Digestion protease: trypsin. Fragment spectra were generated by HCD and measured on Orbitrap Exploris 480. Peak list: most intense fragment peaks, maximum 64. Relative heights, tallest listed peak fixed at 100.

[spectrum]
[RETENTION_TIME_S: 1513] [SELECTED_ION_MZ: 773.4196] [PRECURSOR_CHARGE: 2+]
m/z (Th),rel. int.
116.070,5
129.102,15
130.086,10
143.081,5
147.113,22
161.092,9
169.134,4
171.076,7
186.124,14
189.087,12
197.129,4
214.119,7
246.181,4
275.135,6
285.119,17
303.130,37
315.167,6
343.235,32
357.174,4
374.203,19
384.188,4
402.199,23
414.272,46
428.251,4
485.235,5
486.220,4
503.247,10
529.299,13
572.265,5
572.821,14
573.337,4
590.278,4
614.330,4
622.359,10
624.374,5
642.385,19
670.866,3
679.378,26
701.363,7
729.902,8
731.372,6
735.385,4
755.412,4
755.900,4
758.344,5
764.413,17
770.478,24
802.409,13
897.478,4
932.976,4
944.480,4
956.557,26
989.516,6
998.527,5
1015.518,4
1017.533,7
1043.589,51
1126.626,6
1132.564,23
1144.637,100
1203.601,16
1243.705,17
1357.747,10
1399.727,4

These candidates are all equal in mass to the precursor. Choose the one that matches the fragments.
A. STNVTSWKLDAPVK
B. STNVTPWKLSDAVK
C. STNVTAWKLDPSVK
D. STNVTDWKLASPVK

The answer is A.

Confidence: 99%
Peak labels:
  129.102 y1-H2O
  130.086 y1-NH3
  147.113 y1
  161.092 a2
  169.134 internal PV-CO
  171.076 b2-H2O
  186.124 internal NV-CO
  189.087 b2
  197.129 internal PV
  214.119 internal NV
  246.181 y2
  275.135 a3
  285.119 b3-H2O
  303.130 b3
  315.167 internal TNV
  343.235 y3
  374.203 a4
  384.188 b4-H2O
  402.199 b4
  414.272 y4
  428.251 internal KLDA
  485.235 b5-H2O
  486.220 b5-NH3
  503.247 b5
  529.299 y5
  572.265 b6-H2O
  572.821 y10++
  590.278 b6
  622.359 y11++
  624.374 y6-H2O
  642.385 y6
  670.866 y12-NH3++
  679.378 y12++
  729.902 y13++
  758.344 b7-H2O
  764.413 prec-H2O++
  770.478 y7
  956.557 y8
  1017.533 b9
  1043.589 y9
  1126.626 y10-H2O
  1132.564 b10
  1144.637 y10
  1203.601 b11
  1243.705 y11
  1357.747 y12
  1399.727 b13